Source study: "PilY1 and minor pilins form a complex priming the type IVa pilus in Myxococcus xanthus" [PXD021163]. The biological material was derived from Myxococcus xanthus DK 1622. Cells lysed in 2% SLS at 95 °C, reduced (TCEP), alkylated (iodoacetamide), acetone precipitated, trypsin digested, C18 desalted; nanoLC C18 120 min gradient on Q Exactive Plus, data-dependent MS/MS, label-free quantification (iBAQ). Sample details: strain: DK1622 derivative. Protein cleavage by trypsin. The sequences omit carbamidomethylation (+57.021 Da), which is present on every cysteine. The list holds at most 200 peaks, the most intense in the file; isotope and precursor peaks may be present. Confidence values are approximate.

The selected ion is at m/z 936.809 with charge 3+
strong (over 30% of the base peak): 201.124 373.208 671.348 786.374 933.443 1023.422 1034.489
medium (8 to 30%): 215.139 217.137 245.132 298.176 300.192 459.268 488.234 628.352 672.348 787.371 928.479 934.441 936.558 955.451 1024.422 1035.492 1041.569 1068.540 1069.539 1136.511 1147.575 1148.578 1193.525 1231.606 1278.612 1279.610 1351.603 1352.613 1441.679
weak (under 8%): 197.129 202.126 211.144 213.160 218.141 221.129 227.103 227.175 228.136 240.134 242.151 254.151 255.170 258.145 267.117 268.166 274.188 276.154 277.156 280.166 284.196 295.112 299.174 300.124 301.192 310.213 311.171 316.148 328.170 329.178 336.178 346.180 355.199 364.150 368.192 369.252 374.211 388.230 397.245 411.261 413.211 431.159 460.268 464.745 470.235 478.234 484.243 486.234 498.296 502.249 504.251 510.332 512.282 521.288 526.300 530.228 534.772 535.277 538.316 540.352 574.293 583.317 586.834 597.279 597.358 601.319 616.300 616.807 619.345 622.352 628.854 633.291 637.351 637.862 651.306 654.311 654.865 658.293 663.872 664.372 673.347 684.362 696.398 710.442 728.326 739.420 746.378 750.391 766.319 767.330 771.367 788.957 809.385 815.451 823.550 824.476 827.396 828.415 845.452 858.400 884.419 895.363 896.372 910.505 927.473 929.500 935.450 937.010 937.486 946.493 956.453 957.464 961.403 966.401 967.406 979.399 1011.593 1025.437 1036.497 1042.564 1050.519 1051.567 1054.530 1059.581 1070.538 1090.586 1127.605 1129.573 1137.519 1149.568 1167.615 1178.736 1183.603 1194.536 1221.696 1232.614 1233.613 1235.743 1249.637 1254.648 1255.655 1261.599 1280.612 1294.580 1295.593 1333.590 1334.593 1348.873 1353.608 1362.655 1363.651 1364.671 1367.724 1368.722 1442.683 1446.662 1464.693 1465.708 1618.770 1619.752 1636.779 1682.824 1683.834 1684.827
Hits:
#1 MLTSAEIVTLITALGTGIGAEDYDPEK, firm, 99%
Explained intensity: 28%
Cleavages seen: 22 of 26
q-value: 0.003
Species: Myxococcus xanthus
Neutral mass: 2807.405 Da
Explained peaks: 217.137 = a2 | 218.141 = a2 iso1 | 228.136 = GIG internal | 242.151 = ALG internal | 245.132 = b2 | 258.145 = y2-H2O | 276.154 = y2 | 328.170 = b3-H2O | 346.180 = b3 | 355.199 = y3-H2O | 373.208 = y3 | 374.211 = y3 iso1 | 486.234 = b5-H2O | 488.234 = y4 | 504.251 = b5 | 597.279 = y11 2+ | 633.291 = b6 | 651.306 = y5 | 746.378 = b7 | 766.319 = y6 | 845.452 = b8 | 895.363 = y7 | 896.372 = y7 iso1 | 928.479 = b9-H2O | 946.493 = b9 | 966.401 = y8 | 967.406 = y8 iso1 | 1023.422 = y9 | 1024.422 = y9 iso1 | 1041.569 = b10-H2O | 1042.564 = b10-H2O iso1 | 1059.581 = b10 | 1136.511 = y10 | 1137.519 = y10 iso1 | 1193.525 = y11 | 1194.536 = y11 iso1 | 1294.580 = y12 | 1295.593 = y12 iso1 | 1333.590 = y13-H2O | 1334.593 = y13-H2O iso1 | 1351.603 = y13 | 1352.613 = y13 iso1 | 1353.608 = y13 iso2 | 1446.662 = y14-H2O | 1464.693 = y14 | 1465.708 = y14 iso1 | 1618.770 = y16-H2O | 1619.752 = y16-NH3 | 1636.779 = y16